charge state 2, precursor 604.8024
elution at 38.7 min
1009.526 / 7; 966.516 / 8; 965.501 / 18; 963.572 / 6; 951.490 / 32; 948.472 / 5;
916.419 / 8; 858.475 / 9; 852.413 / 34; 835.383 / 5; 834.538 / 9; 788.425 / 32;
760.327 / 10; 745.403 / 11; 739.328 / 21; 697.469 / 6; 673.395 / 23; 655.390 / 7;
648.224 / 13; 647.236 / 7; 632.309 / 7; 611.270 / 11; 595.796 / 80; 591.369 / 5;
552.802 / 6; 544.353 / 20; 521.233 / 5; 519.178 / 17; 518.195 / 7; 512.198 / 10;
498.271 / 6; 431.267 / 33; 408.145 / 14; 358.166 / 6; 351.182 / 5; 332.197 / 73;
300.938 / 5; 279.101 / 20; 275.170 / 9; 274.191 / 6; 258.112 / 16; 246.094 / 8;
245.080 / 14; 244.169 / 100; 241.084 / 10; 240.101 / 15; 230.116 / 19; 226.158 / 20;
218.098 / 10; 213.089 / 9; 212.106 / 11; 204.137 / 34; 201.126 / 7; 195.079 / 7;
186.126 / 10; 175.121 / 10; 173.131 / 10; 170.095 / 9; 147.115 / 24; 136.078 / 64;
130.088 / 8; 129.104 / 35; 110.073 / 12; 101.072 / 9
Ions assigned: 147.115 y1 | 204.137 y2 | 332.197 y4 | 431.267 y5 | 544.353 y6 | 673.395 y7 | 788.425 y8 | 951.490 y9 | 258.112 b2 | 129.104 y1-18 | 130.088 y1-17 | 186.126 y2-18 | 655.390 y7-18 | 240.101 b2-18 | 241.084 b2-17 | 518.195 b4-18 | 519.178 b4-17 | 647.236 b5-18 | 648.224 b5-17 | 760.327 b6-18 | 916.419 b8-18 | 101.072 a1 | 230.116 a2 | 595.796 parent-18^2+ | 245.080 internal-DE | 279.101 internal-YD | 358.166 internal-DEL | 408.145 internal-EYD | 521.233 internal-YDEL | 136.078 immonium Y
Sequence: QEYDELVGAGK
P(correct): 99%
Close rivals: n/a
Calculated mass: 1207.5721 Da
Bonds covered: 8 of 10
Order not fixed by the main ion series: Q1-E2, G8-A9
Likely interfering peptide: NMEHVQIIPK, charge 2, m/z 604.83; its peaks: 244.169 y2 | 246.094 b2 | 512.198 b4 | 611.270 b5 | 697.469 y6 | 739.328 b6 | 852.413 b7 | 963.572 y8 | 965.501 b8

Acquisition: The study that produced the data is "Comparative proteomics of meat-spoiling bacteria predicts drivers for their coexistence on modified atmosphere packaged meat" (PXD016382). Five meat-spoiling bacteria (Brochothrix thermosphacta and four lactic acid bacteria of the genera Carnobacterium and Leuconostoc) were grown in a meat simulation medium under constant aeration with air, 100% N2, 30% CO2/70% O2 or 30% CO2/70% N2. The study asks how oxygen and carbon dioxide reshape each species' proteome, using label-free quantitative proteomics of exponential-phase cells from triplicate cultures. Conditions of this sample: material: bacterial cells; medium: meat simulation medium; time: exponential growth phase. Proteins were proteolysed with trypsin. How were the spectra acquired? On Q Exactive HF-X, using HCD.